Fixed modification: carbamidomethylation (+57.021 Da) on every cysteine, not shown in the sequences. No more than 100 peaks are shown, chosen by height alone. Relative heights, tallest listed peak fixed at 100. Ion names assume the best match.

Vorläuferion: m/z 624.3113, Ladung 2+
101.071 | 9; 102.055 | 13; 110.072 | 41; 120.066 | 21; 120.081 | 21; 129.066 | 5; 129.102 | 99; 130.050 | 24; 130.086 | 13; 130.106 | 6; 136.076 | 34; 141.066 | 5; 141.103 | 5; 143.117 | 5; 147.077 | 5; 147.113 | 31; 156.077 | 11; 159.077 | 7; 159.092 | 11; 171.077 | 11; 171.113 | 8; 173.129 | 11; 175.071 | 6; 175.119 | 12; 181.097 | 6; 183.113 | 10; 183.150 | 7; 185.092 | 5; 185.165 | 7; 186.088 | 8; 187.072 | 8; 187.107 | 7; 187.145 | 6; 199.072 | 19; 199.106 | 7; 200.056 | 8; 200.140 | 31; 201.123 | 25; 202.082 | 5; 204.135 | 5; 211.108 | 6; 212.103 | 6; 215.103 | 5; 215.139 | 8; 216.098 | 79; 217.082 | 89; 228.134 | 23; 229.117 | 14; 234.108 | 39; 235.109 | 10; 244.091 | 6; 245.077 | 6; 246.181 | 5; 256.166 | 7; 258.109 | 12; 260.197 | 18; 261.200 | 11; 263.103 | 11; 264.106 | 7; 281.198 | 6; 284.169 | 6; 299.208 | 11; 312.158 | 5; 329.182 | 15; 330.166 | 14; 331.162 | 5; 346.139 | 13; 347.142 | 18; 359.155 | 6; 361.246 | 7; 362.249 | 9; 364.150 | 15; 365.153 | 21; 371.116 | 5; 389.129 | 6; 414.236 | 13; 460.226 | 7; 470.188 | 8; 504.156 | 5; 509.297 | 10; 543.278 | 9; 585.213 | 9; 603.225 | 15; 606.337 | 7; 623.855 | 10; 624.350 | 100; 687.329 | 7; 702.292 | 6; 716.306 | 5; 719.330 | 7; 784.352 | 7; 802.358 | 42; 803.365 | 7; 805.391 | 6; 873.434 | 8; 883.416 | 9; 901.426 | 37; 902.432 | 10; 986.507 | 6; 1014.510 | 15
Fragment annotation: y1 (120.066), y2 (234.108), b2 (200.140), b3 (299.208), b4 (414.236), b5 (543.278), b7 (687.329), b8 (802.358), b9 (901.426), b10 (1014.510), y1-H2O (102.055), y2-H2O (216.098), y2-NH3 (217.082), y3-H2O (329.182), y3-NH3 (330.166), b2-NH3 (183.113), b3-H2O (281.198), b8-H2O (784.352), b9-H2O (883.416), a9 (873.434), internal GSDV (359.155), internal DEGS (389.129), y2+i (235.109), b8+i (803.365), b9+i (902.432)
Rank 1: AKVDEGSDVLNT
Estimated confidence: 99%
Mods: none; Share of listed intensity explained: 35%; Protein match: Serine hydroxymethyltransferase, cytosolic (SHM2, P37291); Species: Saccharomyces cerevisiae; Order not fixed by the main ion series: A1-K2, G6-S7

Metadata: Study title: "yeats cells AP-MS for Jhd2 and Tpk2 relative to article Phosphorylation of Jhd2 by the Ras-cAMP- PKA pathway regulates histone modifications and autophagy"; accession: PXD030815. Biological source: Saccharomyces cerevisiae. Protein cleavage by trypsin. Instrument: Q Exactive HF, HCD.